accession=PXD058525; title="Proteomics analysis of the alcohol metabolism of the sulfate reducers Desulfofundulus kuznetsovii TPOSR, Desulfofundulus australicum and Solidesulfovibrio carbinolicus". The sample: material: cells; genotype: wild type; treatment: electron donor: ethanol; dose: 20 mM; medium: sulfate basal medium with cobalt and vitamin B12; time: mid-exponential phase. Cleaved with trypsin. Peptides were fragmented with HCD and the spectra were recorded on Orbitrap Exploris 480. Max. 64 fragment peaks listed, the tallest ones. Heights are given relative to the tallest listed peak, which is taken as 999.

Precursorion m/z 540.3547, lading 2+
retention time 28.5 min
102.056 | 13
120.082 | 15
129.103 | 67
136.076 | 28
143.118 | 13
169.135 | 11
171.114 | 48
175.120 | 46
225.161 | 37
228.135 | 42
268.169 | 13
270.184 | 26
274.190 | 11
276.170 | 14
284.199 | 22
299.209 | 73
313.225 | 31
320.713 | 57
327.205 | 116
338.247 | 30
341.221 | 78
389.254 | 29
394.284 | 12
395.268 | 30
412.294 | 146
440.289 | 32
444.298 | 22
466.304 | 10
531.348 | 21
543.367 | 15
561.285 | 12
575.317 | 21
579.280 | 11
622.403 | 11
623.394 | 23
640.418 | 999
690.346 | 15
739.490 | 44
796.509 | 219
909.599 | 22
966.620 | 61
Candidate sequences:
#1 LGLGVPVAVVR: almost certain
Modified residues: none
Theoretical neutral mass: 1078.6863 Da
Error: +7.9 ppm
Share of listed intensity explained: 83%
Protein match: Alpha/beta hydrolase (C3Y92_16170, A0A4V0YR61)
Location: 218-228
Measured neutral mass: 1078.695 Da
Order not fixed by the main ion series: A8-V9
Matched peaks:
102.056 | 13 <?>
120.082 | 15 <?>
129.103 | 67 <?>
136.076 | 28 <?>
143.118 | 13 <a2>
169.135 | 11 <?>
171.114 | 48 <b2>
175.120 | 46 <y1>
225.161 | 37 <?>
228.135 | 42 <int. GLG>
268.169 | 13 <int. PVA>
270.184 | 26 <int. LGV>
274.190 | 11 <y2>
276.170 | 14 <?>
284.199 | 22 <b3>
299.209 | 73 <?>
313.225 | 31 <a4>
320.713 | 57 <y6++>
327.205 | 116 <int. GLGV>
338.247 | 30 <?>
341.221 | 78 <b4>
389.254 | 29 <?>
394.284 | 12 <?>
395.268 | 30 <?>
412.294 | 146 <a5>
440.289 | 32 <b5>
444.298 | 22 <y4>
466.304 | 10 <int. PVAVV>
531.348 | 21 <prec-H2O++>
543.367 | 15 <y5>
561.285 | 12 <?>
575.317 | 21 <?>
579.280 | 11 <?>
622.403 | 11 <?>
623.394 | 23 <y6-NH3>
640.418 | 999 <y6>
690.346 | 15 <?>
739.490 | 44 <y7>
796.509 | 219 <y8>
909.599 | 22 <y9>
966.620 | 61 <y10>